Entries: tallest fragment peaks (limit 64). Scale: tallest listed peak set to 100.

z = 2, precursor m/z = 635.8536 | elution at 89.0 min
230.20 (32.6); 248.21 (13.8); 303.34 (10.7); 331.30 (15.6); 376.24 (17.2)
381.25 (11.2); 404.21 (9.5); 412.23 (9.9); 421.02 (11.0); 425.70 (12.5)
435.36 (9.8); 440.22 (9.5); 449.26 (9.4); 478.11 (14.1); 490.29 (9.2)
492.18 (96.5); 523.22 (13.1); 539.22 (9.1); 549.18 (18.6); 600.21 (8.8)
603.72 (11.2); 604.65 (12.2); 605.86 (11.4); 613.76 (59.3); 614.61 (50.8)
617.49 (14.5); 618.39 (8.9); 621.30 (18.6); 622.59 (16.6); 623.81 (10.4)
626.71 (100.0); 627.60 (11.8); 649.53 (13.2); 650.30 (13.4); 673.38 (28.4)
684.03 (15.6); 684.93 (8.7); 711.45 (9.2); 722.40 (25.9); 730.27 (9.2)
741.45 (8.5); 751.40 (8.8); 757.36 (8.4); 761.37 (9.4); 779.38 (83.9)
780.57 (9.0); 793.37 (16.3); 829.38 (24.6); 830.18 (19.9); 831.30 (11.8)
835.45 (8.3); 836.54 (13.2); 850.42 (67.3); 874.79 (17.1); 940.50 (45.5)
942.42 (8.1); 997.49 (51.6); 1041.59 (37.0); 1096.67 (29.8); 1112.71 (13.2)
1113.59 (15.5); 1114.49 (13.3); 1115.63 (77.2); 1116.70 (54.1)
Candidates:
1. (+229.16)-TFATEAFVR	confident, 99%
Formula: C56[13C]4H92N13[15N]O16; Calculated monoisotopic mass: 1269.6920 Da; Mass error: +0.5 ppm; Explained intensity: 43%; Peptide ends: one end was not made by the enzyme
Matched peaks:
230.20 (32.6) unknown; 248.21 (13.8) unknown; 303.34 (10.7) unknown; 331.30 (15.6) b1; 376.24 (17.2) unknown
381.25 (11.2) unknown; 404.21 (9.5) y3-NH3; 412.23 (9.9) unknown; 421.02 (11.0) unknown; 425.70 (12.5) unknown
435.36 (9.8) unknown; 440.22 (9.5) unknown; 449.26 (9.4) unknown; 478.11 (14.1) unknown; 490.29 (9.2) unknown
492.18 (96.5) y4; 523.22 (13.1) unknown; 539.22 (9.1) unknown; 549.18 (18.6) b3; 600.21 (8.8) unknown
603.72 (11.2) unknown; 604.65 (12.2) unknown; 605.86 (11.4) unknown; 613.76 (59.3) unknown; 614.61 (50.8) unknown
617.49 (14.5) unknown; 618.39 (8.9) unknown; 621.30 (18.6) y5; 622.59 (16.6) unknown; 623.81 (10.4) unknown
626.71 (100.0) parent-H2O^2+; 627.60 (11.8) unknown; 649.53 (13.2) unknown; 650.30 (13.4) b4; 673.38 (28.4) unknown
684.03 (15.6) unknown; 684.93 (8.7) unknown; 711.45 (9.2) unknown; 722.40 (25.9) y6; 730.27 (9.2) unknown
741.45 (8.5) unknown; 751.40 (8.8) a5; 757.36 (8.4) unknown; 761.37 (9.4) b5-H2O; 779.38 (83.9) b5
780.57 (9.0) b5 M+1; 793.37 (16.3) y7; 829.38 (24.6) unknown; 830.18 (19.9) unknown; 831.30 (11.8) unknown
835.45 (8.3) unknown; 836.54 (13.2) unknown; 850.42 (67.3) b6; 874.79 (17.1) unknown; 940.50 (45.5) y8
942.42 (8.1) unknown; 997.49 (51.6) b7; 1041.59 (37.0) unknown; 1096.67 (29.8) b8; 1112.71 (13.2) unknown
1113.59 (15.5) unknown; 1114.49 (13.3) unknown; 1115.63 (77.2) unknown; 1116.70 (54.1) unknown

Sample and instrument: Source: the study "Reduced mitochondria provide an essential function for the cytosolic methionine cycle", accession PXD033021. Organism of origin: Paratrimastix pyriformis. Conditions of this sample: material: cells; tmt channels: differential centrifugation subcellular fractions (LOPIT). Proteolytic enzyme: trypsin. Instrument = Orbitrap Fusion; fragmentation = CID. Expect fragment mass errors of up to 0.5 m/z.